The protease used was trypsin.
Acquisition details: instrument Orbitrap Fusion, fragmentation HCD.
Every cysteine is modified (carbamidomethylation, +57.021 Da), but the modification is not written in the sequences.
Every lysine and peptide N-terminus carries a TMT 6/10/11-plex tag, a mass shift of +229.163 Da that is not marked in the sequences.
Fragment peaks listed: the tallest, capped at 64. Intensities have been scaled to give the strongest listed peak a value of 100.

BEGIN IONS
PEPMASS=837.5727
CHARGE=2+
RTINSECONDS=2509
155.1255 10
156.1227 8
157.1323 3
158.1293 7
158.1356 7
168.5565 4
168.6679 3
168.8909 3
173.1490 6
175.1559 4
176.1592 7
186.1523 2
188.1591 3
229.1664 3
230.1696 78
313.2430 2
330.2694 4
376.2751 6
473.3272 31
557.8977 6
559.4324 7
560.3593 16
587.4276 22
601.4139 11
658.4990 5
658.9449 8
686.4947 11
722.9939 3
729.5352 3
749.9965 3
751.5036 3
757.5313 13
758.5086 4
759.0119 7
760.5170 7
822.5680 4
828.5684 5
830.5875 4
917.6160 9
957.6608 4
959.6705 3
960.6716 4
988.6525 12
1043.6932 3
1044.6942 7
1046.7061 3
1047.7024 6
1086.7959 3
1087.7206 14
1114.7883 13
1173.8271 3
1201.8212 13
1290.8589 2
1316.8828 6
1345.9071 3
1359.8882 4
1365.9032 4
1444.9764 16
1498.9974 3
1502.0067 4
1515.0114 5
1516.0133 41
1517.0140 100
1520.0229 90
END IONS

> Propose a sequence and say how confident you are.
KVAKSPK
Chance of being right: 0.99
Alternative assignments: none

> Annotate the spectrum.
cleaved tag at 230.17, y2 at 473.33, b1 at 587.43, y3 at 560.36, y6 at 1087.72, b3 at 757.53, b5 at 1201.82, b4 at 1114.79, y5 at 988.65, b2 at 686.49, b5++ at 601.41, y4 at 917.62, a1 at 559.43, b4++ at 557.90, y1 at 376.28, parent-H2O++ at 828.57, a2 at 658.50, a4 at 1086.80, a3 at 729.54, a5 at 1173.83

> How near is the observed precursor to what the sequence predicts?
By calculation the m/z is 837.5760, which means an error of -4.0 ppm.

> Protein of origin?
Histone H1.5 (H1-5, P16401), residues 169 to 175 (not unique: other genes encoding it, 1).

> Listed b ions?
b1, b2, b3, b4 and b5.

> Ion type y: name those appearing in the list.
y1, y2, y3, y4, y5 and y6.